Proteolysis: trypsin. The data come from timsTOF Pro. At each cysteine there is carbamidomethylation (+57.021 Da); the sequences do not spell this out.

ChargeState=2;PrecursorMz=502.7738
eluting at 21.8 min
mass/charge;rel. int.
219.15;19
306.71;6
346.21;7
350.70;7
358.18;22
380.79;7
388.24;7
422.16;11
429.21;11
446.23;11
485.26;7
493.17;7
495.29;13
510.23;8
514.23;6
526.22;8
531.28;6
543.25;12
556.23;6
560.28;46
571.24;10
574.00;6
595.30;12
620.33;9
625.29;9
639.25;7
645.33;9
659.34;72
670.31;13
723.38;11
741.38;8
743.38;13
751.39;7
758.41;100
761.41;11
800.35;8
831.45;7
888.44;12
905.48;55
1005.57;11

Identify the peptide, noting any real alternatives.
* VFVVNANNK, 99%

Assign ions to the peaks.
219.15 a2+; 346.21 b3+; 358.18 y3-NH3+; 429.21 y4-NH3+; 446.23 y4+; 543.25 y5-NH3+; 560.28 y5+; 659.34 y6+; 741.38 y7-NH3+; 758.41 y7+; 888.44 y8-NH3+; 905.48 y8+

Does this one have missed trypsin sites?
No.

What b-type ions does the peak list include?
b3.

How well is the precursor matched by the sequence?
Calculation gives m/z 502.7798, hence an error of -12.0 ppm.

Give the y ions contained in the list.
y4, y5, y6, y7 and y8.